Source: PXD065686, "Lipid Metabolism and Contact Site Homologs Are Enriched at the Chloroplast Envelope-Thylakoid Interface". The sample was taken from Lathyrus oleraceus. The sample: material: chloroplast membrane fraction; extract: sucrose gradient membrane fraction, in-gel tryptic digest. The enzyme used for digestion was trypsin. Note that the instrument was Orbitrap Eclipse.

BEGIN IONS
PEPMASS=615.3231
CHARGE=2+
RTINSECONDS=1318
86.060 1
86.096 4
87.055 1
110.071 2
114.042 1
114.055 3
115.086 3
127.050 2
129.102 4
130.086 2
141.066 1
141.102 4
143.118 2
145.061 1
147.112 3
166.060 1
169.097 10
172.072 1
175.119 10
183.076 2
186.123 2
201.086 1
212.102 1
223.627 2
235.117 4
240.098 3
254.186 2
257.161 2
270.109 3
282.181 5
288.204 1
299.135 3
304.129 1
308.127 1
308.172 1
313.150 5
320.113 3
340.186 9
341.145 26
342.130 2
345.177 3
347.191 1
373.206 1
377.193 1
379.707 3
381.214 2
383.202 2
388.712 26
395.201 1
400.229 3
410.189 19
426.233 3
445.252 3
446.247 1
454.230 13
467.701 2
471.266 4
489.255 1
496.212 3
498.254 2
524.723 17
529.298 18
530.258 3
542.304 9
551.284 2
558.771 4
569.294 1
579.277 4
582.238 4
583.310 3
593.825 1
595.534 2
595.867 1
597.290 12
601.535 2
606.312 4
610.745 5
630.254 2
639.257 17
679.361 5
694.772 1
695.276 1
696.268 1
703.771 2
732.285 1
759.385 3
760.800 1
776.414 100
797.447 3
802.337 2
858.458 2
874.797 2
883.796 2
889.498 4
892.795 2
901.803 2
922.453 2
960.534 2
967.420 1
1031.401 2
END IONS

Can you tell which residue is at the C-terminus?
Arginine (R)

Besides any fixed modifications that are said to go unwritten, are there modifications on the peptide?
None.

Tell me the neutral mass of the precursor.
Neutral mass: 1228.632 Da; formula: (m/z − 1.00728) × 2.

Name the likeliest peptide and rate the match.
GDPAIPHAAPQR
P(correct): 99%

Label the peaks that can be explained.
y1+ (175.119), y3+ (400.229), y4+ (471.266), y5+ (542.304), y6+ (679.361), y6++ (340.186), y7+ (776.414), y7++ (388.712), y8+ (889.498), y8++ (445.252), y9+ (960.534), y10++ (529.298), b3+ (270.109), b4+ (341.145), b5+ (454.230), b6+ (551.284), b8+ (759.385), y3-NH3+ (383.202), a2+ (145.061), a4+ (313.150), a5+ (426.233), parent-H2O++ (606.312), int PA-CO (141.102), int PA (169.097), int PH (235.117), int PAI (282.181), int PHAA (377.193), imm(L/I) (86.096), imm(H) (110.071)

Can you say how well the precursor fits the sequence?
With a calculated m/z of 615.3229, the error comes to +0.3 ppm.